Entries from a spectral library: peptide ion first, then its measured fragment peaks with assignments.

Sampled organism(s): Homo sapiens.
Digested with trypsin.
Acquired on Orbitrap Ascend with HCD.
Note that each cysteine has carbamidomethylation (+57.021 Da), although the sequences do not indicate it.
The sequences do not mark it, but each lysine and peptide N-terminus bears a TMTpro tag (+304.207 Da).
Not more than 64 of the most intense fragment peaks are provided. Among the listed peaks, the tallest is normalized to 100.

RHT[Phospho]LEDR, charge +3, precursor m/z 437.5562
158.056 (I=1)
158.092 (I=6) [y1-NH3]
169.133 (I=2)
175.119 (I=45) [y1]
217.108 (I=2)
221.103 (I=3)
231.161 (I=7) [b1++]
255.109 (I=2)
269.674 (I=2)
273.119 (I=4) [y2-NH3]
277.180 (I=3)
285.693 (I=4)
290.146 (I=21) [y2]
291.178 (I=3) [b2-NH3++]
299.691 (I=3) [b2++]
322.240 (I=2)
332.696 (I=6)
341.209 (I=14) [b3-H3PO4++]
375.241 (I=2)
376.688 (I=5) [y6-H3PO4++]
383.754 (I=2)
397.751 (I=3) [b4-H3PO4++]
398.894 (I=4)
399.222 (I=17)
404.563 (I=3)
404.897 (I=100) [p-H3PO4+++]
410.901 (I=24)
419.188 (I=5) [y3]
419.294 (I=4)
444.289 (I=3)
448.275 (I=2)
461.315 (I=6) [b1]
462.273 (I=6) [b5-H3PO4++]
471.278 (I=2)
511.276 (I=2)
517.761 (I=3)
519.788 (I=11) [b6-H3PO4++]
520.278 (I=2)
520.771 (I=4)
525.775 (I=3)
526.273 (I=9)
526.774 (I=14)
528.277 (I=7)
528.786 (I=12)
529.283 (I=14)
529.783 (I=15)
532.272 (I=14) [y4]
535.779 (I=2)
537.790 (I=2)
538.288 (I=2)
538.788 (I=2)
541.273 (I=2)
541.774 (I=2)
543.781 (I=2)
615.309 (I=16) [y5-H3PO4]
633.320 (I=2)
643.304 (I=3)
734.358 (I=2)
752.368 (I=13) [y6-H3PO4]
770.376 (I=2)
877.430 (I=2)
878.429 (I=2)
881.439 (I=2)
883.446 (I=3)
Est. probability: 0.99

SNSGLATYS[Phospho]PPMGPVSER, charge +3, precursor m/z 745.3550
136.076 (I=29) [imm Y]
139.086 (I=9)
153.102 (I=5)
167.081 (I=26)
173.092 (I=4) [internal AT]
175.119 (I=16) [y1]
195.076 (I=7)
201.105 (I=4)
224.103 (I=3)
237.123 (I=3) [y4-NH3++]
264.134 (I=11)
288.159 (I=12)
302.149 (I=10)
304.161 (I=4) [y2]
316.670 (I=11)
325.674 (I=3)
330.144 (I=3)
334.139 (I=5)
382.217 (I=7)
391.193 (I=12) [y3]
392.246 (I=6) [b1]
417.735 (I=4)
436.718 (I=11) [y8++]
468.259 (I=4)
485.244 (I=35) [y9++]
506.289 (I=8) [b2]
519.755 (I=14) [y10-H3PO4++]
575.295 (I=4)
587.314 (I=16) [y5]
593.321 (I=8) [b3]
601.286 (I=9) [y11-H3PO4++]
609.825 (I=5)
618.831 (I=10)
623.823 (I=4)
627.308 (I=3) [y6-NH3]
632.332 (I=5) [b4-H2O]
644.336 (I=33) [y6]
649.341 (I=3)
650.343 (I=80) [b4]
687.828 (I=3)
706.692 (I=3)
707.025 (I=5)
712.696 (I=3) [p-H3PO4+++]
713.029 (I=4) [p-H3PO4+++ 13C]
735.432 (I=17) [a5]
763.426 (I=56) [b5]
775.376 (I=24) [y7]
806.470 (I=5) [a6]
834.463 (I=55) [b6]
855.404 (I=4) [y8-NH3]
872.427 (I=100) [y8]
891.477 (I=4)
917.501 (I=18) [b7-H2O]
935.511 (I=25) [b7]
952.457 (I=3) [y9-NH3]
969.480 (I=46) [y9]
1038.502 (I=16) [y10-H3PO4]
1066.497 (I=8)
1098.573 (I=3) [b8]
1136.479 (I=3) [y10]
1167.596 (I=23) [b9-H3PO4]
1201.565 (I=31) [y11-H3PO4]
1302.613 (I=17) [y12-H3PO4]
1373.650 (I=8) [y13-H3PO4]
Est. probability: 0.99

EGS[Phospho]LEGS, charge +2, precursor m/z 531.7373
145.061 (I=56) [y2-H2O]
155.118 (I=4)
163.071 (I=12) [y2]
169.060 (I=2) [internal EG-H2O]
187.071 (I=1) [internal EG]
212.139 (I=4)
256.092 (I=25)
274.103 (I=5) [y3-H2O]
280.653 (I=2)
292.114 (I=1) [y3]
300.195 (I=2)
305.213 (I=2) [whole tag]
309.200 (I=8)
314.193 (I=9)
322.697 (I=1)
323.198 (I=100)
337.195 (I=4)
401.717 (I=4)
406.261 (I=1) [a1]
430.227 (I=1)
434.256 (I=13) [b1]
464.738 (I=5)
473.267 (I=1) [b2-H2O]
473.743 (I=8)
490.294 (I=1)
491.278 (I=9) [b2]
508.305 (I=2)
548.298 (I=1)
560.300 (I=33) [b3-H3PO4]
577.326 (I=1)
578.311 (I=1)
645.389 (I=21)
655.374 (I=2)
658.276 (I=1) [b3]
673.384 (I=68) [b4-H3PO4]
774.431 (I=7)
802.425 (I=46) [b5-H3PO4]
820.436 (I=3)
859.447 (I=3) [b6-H3PO4]
872.407 (I=2) [a5]
900.402 (I=8) [b5]
Est. probability: 0.99

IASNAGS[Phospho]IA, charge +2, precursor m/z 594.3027
138.091 (I=12)
155.117 (I=14)
160.121 (I=2)
173.128 (I=2)
184.071 (I=3)
198.087 (I=8)
203.139 (I=5) [y2]
210.188 (I=2)
212.139 (I=31)
230.170 (I=2)
240.134 (I=9)
272.160 (I=4) [y3-H3PO4]
279.682 (I=4)
283.176 (I=8)
295.103 (I=3)
304.614 (I=1)
305.214 (I=6) [whole tag]
311.171 (I=3)
312.129 (I=2)
329.182 (I=9) [y4-H3PO4]
336.703 (I=9)
345.708 (I=3)
349.711 (I=4)
358.716 (I=2)
372.223 (I=5)
381.227 (I=8)
387.744 (I=2)
390.303 (I=4) [a1]
394.817 (I=2)
418.298 (I=26) [b1]
426.728 (I=2)
435.243 (I=2)
435.734 (I=4)
444.248 (I=7)
451.319 (I=5)
477.788 (I=8)
478.280 (I=24)
486.793 (I=53)
489.335 (I=23) [b2]
490.860 (I=2)
500.790 (I=3)
508.342 (I=3)
519.816 (I=2)
528.824 (I=5)
536.803 (I=2)
545.329 (I=4)
558.356 (I=9) [b3-H2O]
576.368 (I=15) [b3]
607.409 (I=2)
662.416 (I=3) [a4]
672.399 (I=6) [b4-H2O]
690.410 (I=71) [b4]
691.396 (I=4)
720.405 (I=2)
721.416 (I=3)
733.452 (I=6) [a5]
761.447 (I=44) [b5]
801.442 (I=4) [b6-NH3]
818.467 (I=12) [b6]
870.462 (I=3)
887.489 (I=100) [b7-H3PO4]
887.566 (I=3)
986.468 (I=2)
Est. probability: 0.99

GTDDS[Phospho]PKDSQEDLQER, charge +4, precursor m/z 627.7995
175.119 (I=36) [y1]
181.061 (I=6)
181.097 (I=7)
203.066 (I=7) [internal DS]
216.097 (I=7) [internal SQ]
254.113 (I=7)
304.161 (I=15) [y2]
305.213 (I=22) [whole tag]
323.197 (I=8)
352.703 (I=8)
362.235 (I=8) [b1]
387.214 (I=10)
388.287 (I=32)
407.207 (I=33)
415.194 (I=6) [y3-NH3]
416.212 (I=62)
421.911 (I=9)
425.239 (I=6)
430.210 (I=7)
431.243 (I=14)
432.219 (I=25) [y3]
450.214 (I=11) [y7-H2O++]
450.316 (I=9)
451.319 (I=9)
461.303 (I=8)
463.283 (I=15) [b2]
463.580 (I=12)
469.585 (I=40)
492.592 (I=10)
498.267 (I=10)
498.597 (I=17)
545.303 (I=49) [y4]
548.337 (I=8) [internal KD]
573.626 (I=45)
576.331 (I=7)
578.311 (I=48) [b3]
578.795 (I=11)
579.629 (I=11)
589.286 (I=8)
594.958 (I=43)
595.336 (I=7)
600.963 (I=10)
606.284 (I=23)
632.364 (I=7)
645.390 (I=8) [internal PKD]
646.360 (I=35) [b7-H3PO4++]
660.330 (I=66) [y5]
693.337 (I=17) [b4]
695.350 (I=7) [b7++]
703.874 (I=24) [b8-H3PO4++]
738.381 (I=10)
747.388 (I=11) [b9-H3PO4++]
752.862 (I=14) [b8++]
762.358 (I=41) [b5-H3PO4]
771.362 (I=16) [y6-H2O]
776.399 (I=10) [y10++]
789.372 (I=100) [y6]
899.419 (I=7) [y7-H2O]
900.405 (I=26) [y7-NH3]
917.430 (I=32) [y7]
987.438 (I=7) [y8-NH3]
1004.461 (I=34) [y8]
1102.465 (I=9) [y9-NH3]
1119.488 (I=27) [y9]
Est. probability: 0.99